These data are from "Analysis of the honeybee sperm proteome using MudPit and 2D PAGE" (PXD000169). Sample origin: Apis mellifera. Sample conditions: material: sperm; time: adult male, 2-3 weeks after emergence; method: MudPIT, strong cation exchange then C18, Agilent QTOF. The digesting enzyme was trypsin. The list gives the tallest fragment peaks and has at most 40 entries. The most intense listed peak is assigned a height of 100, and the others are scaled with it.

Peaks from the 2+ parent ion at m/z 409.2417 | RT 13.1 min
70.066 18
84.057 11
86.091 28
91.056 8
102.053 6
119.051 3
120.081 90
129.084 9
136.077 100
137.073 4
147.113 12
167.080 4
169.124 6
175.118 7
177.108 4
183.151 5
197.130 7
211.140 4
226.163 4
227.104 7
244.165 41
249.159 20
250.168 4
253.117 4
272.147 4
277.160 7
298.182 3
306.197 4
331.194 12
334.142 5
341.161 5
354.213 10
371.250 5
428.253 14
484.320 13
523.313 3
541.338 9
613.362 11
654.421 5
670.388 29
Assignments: {"136.077": "imm(Y)", "244.165": "y2", "249.159": "a2", "70.066": "imm(P)", "428.253": "y4", "147.113": "y1", "331.194": "y3", "541.338": "y5", "277.160": "b2", "654.421": "y6", "523.313": "y5-H2O", "298.182": "internal LPS"}
First choice: YLLPSPK, very strong
PTMs: none | Molecular formula: C40H64N8O10 | Theoretical neutral mass: 816.4745 Da | Intensity explained: 45% | Bond coverage: 6 of 6 | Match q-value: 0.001 | Organism: Apis mellifera